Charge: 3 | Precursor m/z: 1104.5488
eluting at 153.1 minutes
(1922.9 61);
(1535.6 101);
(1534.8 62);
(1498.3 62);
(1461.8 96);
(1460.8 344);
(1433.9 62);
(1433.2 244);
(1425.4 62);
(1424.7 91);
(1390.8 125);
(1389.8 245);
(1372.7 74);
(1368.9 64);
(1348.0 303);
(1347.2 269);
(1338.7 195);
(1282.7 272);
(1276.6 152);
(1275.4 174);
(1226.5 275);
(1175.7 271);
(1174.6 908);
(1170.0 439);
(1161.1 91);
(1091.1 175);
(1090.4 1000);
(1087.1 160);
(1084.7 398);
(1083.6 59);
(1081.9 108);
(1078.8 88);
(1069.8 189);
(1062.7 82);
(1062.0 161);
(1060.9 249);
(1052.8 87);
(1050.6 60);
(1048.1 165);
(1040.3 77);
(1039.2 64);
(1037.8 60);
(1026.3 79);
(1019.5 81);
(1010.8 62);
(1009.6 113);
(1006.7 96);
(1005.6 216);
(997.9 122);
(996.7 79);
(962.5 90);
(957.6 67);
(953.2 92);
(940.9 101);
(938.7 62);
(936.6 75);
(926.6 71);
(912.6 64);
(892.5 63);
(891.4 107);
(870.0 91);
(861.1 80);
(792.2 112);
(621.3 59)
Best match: NEGFK[+43.0058]ELLNTLADHLLANTPADVEEAMGQK
Chance of being right: 0.70
Runners-up: [+43.0058]-NEGFKELLNTLADHLLANTPADVEEAMGQK [0.15]
Observed mass: 3310.625 Da
Assignments, taking the likeliest candidate:
- 792.2: y7
- 861.1: b15-H2O(2+)
- 870.0: b15(2+)
- 891.4: y8
- 892.5: y8 M+1
- 912.6: y17(2+)
- 926.6: b16(2+)
- 953.2: b17-H2O(2+)
- 957.6: b8-NH3
- 962.5: b17(2+)
- 996.7: y19-H2O(2+)
- 1005.6: y19(2+)
- 1019.5: b18(2+)
- 1069.8: b19(2+)
- 1170.0: y22(2+)
- 1174.6: y11
- 1175.7: y11 M+1
- 1226.5: y23(2+)
- 1275.4: y12
- 1276.6: y12 M+1
- 1282.7: y24(2+)
- 1347.2: y25(2+)
- 1372.7: y13-NH3
- 1389.8: y13 or b25(2+)
- 1460.8: y14
- 1461.8: y14 M+1
- 1534.8: y28(2+)
- 1922.9: b17

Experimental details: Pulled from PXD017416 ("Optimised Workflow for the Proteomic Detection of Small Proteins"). Origin (species): Bacillus subtilis subsp. subtilis str. 168. Sample conditions: strain: 168 trp+; material: cells; extract: Lys-C digest; method: LTQ Orbitrap Elite, CID. Fragmentation method: CID. The fragment scans are low resolution (about ±0.5 m/z).